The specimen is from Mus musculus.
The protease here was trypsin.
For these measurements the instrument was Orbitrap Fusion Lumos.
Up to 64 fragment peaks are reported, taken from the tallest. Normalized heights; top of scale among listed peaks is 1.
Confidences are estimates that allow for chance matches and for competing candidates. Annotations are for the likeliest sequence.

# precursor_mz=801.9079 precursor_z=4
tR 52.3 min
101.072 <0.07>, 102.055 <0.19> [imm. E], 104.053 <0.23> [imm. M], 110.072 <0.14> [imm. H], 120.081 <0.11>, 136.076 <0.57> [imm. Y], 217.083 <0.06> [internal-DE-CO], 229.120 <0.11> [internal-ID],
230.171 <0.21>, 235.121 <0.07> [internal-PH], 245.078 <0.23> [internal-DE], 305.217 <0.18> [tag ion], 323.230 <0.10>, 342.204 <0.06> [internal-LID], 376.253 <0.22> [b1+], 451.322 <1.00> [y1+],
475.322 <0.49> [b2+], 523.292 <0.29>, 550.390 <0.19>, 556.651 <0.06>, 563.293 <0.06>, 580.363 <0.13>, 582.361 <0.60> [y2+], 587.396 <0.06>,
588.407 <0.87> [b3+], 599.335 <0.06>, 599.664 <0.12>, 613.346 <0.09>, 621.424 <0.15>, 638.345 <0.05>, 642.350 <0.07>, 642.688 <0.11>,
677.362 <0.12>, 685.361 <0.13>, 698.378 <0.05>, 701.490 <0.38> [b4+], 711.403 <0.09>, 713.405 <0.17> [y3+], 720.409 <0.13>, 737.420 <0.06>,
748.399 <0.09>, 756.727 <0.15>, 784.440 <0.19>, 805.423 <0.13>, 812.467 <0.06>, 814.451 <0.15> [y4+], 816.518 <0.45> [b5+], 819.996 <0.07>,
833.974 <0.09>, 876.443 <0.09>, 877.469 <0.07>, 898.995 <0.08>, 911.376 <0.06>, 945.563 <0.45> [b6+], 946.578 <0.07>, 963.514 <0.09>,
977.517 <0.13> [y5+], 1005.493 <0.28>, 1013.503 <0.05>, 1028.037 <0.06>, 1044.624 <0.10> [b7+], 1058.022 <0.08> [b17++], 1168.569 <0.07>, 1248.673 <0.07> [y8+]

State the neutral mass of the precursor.
3203.602 Da, i.e. (m/z − 1.00728) × 4.

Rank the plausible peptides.
[TMTpro]-AVLIDEVC[Carbamidomethyl]TMNDGPHSALYTMMK[TMTpro]
Match confidence: 99%